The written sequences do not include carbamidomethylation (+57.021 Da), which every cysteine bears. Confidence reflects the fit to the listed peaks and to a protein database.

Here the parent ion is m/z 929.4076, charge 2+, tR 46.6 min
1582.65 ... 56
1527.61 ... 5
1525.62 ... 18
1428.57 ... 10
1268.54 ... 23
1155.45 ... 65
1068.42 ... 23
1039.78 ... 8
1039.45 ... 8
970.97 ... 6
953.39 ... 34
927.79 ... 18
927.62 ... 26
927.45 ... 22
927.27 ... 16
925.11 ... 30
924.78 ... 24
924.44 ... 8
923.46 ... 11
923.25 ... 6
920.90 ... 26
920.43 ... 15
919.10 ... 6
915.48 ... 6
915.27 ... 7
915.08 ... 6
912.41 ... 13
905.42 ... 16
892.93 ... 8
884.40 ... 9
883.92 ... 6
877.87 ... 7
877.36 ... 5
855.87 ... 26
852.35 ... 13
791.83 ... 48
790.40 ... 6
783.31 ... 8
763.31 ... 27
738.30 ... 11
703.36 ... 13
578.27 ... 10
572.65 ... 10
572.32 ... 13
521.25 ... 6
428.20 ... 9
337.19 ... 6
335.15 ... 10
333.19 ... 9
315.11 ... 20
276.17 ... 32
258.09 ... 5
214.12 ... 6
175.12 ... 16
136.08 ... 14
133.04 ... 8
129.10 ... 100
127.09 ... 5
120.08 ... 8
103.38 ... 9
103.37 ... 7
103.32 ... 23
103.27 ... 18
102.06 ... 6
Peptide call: FKGPCLSDTNCGSVCR - 99%
Precursor error: +2.1 ppm | Bond coverage: 14 of 15 | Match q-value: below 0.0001 | Observed mass: 1856.801 Da
Assignments: 120.08 is F immonium | 133.04 is C(cam) immonium | 175.12 is y1+ | 258.09 is internal-PC | 276.17 is b2+ | 315.11 is internal-GPC | 333.19 is b3+ | 335.15 is y2+ | 428.20 is internal-GPCL | 521.25 is y4+ | 578.27 is y5+ | 703.36 is b6+ | 738.30 is y6+ | 763.31 is y13++ | 783.31 is y14-NH3++ | 790.40 is b7+ | 791.83 is y14++ | 852.35 is y7+ | 855.87 is y15++ | 905.42 is b8+ | 920.90 is parent-NH3++ | 953.39 is y8+ | 1068.42 is y9+ | 1155.45 is y10+ | 1268.54 is y11+ | 1428.57 is y12+ | 1525.62 is y13+ | 1582.65 is y14+

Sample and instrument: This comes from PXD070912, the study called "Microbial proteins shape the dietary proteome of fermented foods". Experimental condition: material: tempeh; extract: SDS lysate, S-Trap tryptic peptides. Proteins were digested with trypsin. The spectra come from Orbitrap Exploris 480, and fragmentation was by HCD.